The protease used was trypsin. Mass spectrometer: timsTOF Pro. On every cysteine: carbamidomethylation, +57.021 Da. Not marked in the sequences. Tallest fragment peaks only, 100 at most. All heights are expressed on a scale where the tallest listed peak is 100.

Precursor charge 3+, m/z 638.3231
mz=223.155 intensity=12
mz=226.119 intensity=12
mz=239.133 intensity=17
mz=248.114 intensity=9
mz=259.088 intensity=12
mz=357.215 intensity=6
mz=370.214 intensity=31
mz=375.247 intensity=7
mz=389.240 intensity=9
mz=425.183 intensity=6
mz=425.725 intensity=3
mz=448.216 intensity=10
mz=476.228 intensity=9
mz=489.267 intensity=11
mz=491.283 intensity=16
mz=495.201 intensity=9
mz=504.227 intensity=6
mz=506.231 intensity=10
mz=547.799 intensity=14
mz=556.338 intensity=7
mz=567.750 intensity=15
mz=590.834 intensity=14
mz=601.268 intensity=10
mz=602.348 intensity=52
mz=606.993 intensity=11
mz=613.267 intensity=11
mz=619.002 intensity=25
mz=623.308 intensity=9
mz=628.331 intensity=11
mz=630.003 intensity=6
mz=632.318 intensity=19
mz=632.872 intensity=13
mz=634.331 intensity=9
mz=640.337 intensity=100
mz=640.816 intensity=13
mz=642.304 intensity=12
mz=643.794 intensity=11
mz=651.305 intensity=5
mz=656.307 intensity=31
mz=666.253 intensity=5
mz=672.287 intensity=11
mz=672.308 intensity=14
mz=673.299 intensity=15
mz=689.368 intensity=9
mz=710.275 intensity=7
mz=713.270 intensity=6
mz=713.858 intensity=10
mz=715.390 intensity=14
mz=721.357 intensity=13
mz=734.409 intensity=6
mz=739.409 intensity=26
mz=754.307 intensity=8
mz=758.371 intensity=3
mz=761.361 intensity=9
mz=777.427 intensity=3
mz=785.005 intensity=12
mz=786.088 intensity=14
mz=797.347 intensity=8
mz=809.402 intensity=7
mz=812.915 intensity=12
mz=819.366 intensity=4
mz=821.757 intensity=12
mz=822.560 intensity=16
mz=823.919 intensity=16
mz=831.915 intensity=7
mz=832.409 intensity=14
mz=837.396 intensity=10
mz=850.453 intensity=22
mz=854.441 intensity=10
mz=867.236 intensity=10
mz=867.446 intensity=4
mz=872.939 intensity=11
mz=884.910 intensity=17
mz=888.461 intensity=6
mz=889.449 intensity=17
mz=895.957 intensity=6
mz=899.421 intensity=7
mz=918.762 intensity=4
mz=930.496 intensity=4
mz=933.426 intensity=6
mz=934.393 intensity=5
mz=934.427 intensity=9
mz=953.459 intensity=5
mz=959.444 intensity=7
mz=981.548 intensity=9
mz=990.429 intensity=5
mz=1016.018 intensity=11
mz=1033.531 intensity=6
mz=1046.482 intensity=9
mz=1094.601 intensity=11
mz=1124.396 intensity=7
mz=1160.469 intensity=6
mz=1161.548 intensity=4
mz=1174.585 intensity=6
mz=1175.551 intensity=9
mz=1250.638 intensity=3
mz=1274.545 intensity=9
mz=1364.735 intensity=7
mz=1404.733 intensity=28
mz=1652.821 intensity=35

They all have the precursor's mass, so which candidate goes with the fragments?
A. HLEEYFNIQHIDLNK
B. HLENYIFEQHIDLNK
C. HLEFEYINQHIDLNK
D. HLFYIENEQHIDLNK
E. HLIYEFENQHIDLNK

A, peptide HLEEYFNIQHIDLNK. b and y ions that find a matching peak: 15 for A, 9 for B, 12 for C, 10 for D and 9 for E.

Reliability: firm, 99%
Identified fragments:
- 223.155: a2
- 357.215: y3-NH3
- 370.214: y6++
- 425.183: int(YFN)
- 425.725: y7-NH3++
- 489.267: y4
- 547.799: y9++
- 602.348: y5
- 632.318: prec-H2O+++
- 656.307: b10++
- 672.308: b5
- 739.409: y6
- 758.371: y12-H2O++
- 761.361: b12-H2O++
- 819.366: b6
- 831.915: y13++
- 850.453: y7-NH3
- 888.461: y14++
- 933.426: b7
- 1046.482: b8
- 1094.601: y9
- 1404.733: y11
- 1652.821: b13